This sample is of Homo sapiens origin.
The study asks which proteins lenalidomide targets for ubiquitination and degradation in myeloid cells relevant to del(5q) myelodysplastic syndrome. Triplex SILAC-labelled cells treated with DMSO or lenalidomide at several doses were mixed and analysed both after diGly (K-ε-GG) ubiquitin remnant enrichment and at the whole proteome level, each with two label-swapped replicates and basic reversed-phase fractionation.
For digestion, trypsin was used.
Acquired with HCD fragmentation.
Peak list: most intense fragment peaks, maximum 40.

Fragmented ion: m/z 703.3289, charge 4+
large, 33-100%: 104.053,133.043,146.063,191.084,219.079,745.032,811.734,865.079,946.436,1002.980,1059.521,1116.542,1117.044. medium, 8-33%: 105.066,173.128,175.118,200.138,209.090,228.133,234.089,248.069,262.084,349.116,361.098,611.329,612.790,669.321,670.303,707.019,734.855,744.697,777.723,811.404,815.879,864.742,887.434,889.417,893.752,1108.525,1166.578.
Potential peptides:
1) MSC[+57.0215]TVNLLNFYKDNNREEMYIR | high, 99%
Chemical formula: C120H188N34O38S3; Calculated monoisotopic mass: 2809.2986 Da; Matched intensity: 81%; Protein match: Dedicator of cytokinesis protein 2 (DOCK2, Q92608); Observed mass: 2809.286 Da
Peaks accounted for: imm M (104.053) | imm C(cam) (133.043) | y1 (175.118) | a2 (191.084) | int(NL-CO) (200.138) | b2 (219.079) | int(NL) (228.133) | int(C[+57.0215]T-CO) (234.089) | int(SC[+57.0215]) (248.069) | int(C[+57.0215]T) (262.084) | int(SC[+57.0215]T) (349.116) | b3-H2O (361.098) | y9++ (612.790) | y10++ (670.303) | y17+++ (744.697) | y17+++ M+1 (745.032) | y18+++ (777.723) | y19+++ (811.404) | y19+++ M+1 (811.734) | y12++ (815.879) | y20+++ (864.742) | y20+++ M+1 (865.079) | y13++ (889.417) | y21+++ (893.752) | y14++ (946.436) | y15++ (1002.980) | y16++ (1059.521) | y17++ (1116.542) | y17++ M+1 (1117.044)